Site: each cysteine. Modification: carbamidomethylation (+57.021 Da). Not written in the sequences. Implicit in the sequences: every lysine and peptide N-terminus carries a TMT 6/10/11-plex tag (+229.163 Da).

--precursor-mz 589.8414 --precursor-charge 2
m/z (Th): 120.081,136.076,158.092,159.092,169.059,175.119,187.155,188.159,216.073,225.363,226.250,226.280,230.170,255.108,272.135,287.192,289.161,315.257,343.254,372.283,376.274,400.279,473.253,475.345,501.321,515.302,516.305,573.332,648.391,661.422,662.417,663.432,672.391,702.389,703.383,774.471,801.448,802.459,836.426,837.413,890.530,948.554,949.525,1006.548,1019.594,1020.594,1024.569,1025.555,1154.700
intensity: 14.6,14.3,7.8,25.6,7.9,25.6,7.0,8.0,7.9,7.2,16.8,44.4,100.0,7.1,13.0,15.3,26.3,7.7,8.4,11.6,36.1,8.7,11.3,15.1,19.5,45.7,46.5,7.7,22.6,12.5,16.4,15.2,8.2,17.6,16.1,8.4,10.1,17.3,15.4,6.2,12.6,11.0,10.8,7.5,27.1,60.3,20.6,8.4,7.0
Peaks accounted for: y1 +R at 175.119 | y2 +N at 289.161 | y7 at 836.426 | b1 +L at 343.254 | b2 +G at 400.279 | b3 +T at 501.321 | b4 +F at 648.391 | y1-NH3 at 158.092 | y2-NH3 at 272.135 | a1 at 315.257 | a2 at 372.283 | immonium F at 120.081 | whole tag at 230.170
Putative peptide: LGTFLENR (99%)
PTMs: only the fixed ones
Chemical formula: C50[13C]4H88N13[15N]O15
Monoisotopic mass: 1177.6658 Da
Error: +2.1 ppm
Intensity explained: 31%
Cleavages seen: 6 of 7
Measured neutral mass: 1177.668 Da
Residues the ladder does not order: L5-E6

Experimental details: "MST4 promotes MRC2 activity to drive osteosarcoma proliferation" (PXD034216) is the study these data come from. The material is from Homo sapiens. Sample details: strain: SaOS-2; material: osteosarcoma cells; tmt mix: MST4 overexpression and empty vector control, three replicates each. Peptides were generated by digestion with trypsin. These are HCD spectra acquired on Orbitrap Fusion.